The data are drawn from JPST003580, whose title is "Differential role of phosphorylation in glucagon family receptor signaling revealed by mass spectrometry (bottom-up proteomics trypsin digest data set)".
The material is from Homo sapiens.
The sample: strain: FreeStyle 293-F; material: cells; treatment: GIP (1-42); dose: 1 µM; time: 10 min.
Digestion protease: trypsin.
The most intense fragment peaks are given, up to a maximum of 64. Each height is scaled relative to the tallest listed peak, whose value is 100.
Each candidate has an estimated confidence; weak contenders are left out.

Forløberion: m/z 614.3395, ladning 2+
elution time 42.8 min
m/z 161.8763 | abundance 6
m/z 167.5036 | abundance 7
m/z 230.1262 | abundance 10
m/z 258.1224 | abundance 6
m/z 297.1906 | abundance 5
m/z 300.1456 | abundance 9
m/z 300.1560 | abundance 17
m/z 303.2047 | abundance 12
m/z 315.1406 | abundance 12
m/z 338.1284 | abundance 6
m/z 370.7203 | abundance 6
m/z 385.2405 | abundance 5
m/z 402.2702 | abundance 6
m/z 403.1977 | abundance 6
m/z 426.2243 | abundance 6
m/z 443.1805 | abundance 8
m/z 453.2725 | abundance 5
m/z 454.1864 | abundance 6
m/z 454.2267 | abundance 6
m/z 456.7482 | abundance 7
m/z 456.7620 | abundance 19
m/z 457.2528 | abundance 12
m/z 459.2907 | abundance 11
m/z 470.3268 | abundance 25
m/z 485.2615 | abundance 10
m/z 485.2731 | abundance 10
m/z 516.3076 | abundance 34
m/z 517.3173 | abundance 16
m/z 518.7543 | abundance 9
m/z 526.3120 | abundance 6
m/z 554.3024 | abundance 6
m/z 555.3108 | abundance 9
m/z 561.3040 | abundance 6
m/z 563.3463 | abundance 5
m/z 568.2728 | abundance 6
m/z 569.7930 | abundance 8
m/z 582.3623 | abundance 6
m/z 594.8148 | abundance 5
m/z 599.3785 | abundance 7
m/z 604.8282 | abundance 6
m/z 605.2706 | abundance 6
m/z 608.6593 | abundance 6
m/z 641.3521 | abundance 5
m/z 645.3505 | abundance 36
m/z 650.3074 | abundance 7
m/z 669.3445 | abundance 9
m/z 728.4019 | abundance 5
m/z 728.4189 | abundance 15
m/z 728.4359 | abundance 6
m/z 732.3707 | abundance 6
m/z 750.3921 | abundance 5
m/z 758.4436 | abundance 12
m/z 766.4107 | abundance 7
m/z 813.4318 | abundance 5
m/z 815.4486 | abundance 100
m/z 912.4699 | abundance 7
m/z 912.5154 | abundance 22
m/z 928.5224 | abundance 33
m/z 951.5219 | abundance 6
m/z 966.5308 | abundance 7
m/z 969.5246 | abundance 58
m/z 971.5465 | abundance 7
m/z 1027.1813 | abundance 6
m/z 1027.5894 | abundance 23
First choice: AEVLSEEPILK
Probability: 99%
Modifications: none
Precursor mass error: -9.3 ppm
Bond coverage: 6 of 10
Organism: Homo sapiens
Residues the ladder does not order: A1-E2, P8-K11
Identified fragments: [(300.1560, "b3"), (453.2725, "internal EPIL"), (470.3268, "y4"), (599.3785, "y5"), (728.4189, "y6"), (815.4486, "y7"), (928.5224, "y8"), (1027.5894, "y9")]
Probable co-eluting peptide: AWGPGLEGGVVGK, charge 2, m/z 613.82; its peaks: b2 258.1224, y4 402.2702, y5 459.2907, y7 645.3505, y8 758.4436, y10 912.5154